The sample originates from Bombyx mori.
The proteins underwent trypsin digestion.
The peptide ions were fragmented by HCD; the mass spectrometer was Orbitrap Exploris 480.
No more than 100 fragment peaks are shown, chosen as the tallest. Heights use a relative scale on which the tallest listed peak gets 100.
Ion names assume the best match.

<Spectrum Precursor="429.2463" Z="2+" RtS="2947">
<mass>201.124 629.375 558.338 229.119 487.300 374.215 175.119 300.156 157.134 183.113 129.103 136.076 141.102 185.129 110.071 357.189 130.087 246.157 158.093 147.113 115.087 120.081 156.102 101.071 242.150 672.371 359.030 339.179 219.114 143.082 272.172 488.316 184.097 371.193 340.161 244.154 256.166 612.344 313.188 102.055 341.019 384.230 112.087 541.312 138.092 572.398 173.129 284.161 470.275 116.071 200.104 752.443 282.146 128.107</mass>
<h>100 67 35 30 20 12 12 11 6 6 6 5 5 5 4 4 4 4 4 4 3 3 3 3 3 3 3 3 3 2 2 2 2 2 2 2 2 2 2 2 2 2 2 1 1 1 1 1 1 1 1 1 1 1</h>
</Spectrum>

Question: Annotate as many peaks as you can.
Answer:
ion	m/z
y1 +R	175.119
y2 +A	246.157
y3 +Q	374.215
y4 +I	487.300
y4++	244.154
y5 +A	558.338
y6 +A	629.375
b2 +DL	229.119
b3 +A	300.156
b4 +A	371.193
y1-NH3	158.093
y3-NH3	357.189
y4-NH3	470.275
y5-NH3	541.312
b3-H2O	282.146
a2	201.124
internal AA-CO	115.087
internal AA	143.082
internal LA-CO	157.134
internal LA	185.129
internal QA	200.104
internal IQ	242.150
internal LAA	256.166
internal AIQ	313.188
imm Q	101.071
imm R-NH3	112.087

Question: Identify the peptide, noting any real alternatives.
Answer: DLAAIQAR
How sure: 99%

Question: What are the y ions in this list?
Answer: y1, y2, y3, y4, y5 and y6.